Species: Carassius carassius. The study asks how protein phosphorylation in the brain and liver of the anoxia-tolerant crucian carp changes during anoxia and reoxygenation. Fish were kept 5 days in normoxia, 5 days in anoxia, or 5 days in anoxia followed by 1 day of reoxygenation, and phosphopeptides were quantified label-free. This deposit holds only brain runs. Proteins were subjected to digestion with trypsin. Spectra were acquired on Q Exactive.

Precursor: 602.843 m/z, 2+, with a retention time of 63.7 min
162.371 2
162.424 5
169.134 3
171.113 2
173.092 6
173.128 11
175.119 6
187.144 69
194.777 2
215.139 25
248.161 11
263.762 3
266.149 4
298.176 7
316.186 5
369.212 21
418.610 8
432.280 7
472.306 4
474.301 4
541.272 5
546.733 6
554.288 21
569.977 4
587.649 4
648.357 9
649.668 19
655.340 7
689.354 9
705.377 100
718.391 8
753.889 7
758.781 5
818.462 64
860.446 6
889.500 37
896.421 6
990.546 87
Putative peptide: TLTALGSEALTK (99%)
Mods: none; Elemental formula: C52H93N13O19; Theoretical neutral mass: 1203.6711 Da; Share of listed intensity explained: 74%; Backbone bonds with an ion: 7 of 11; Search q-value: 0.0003
Assigned peaks: [(171.113, "int LG"), (173.092, "int TA"), (187.144, "a2"), (215.139, "b2"), (248.161, "y2"), (298.176, "b3-H2O"), (316.186, "b3"), (369.212, "b4-H2O"), (432.280, "y4"), (648.357, "y6"), (705.377, "y7"), (818.462, "y8"), (889.500, "y9"), (990.546, "y10")]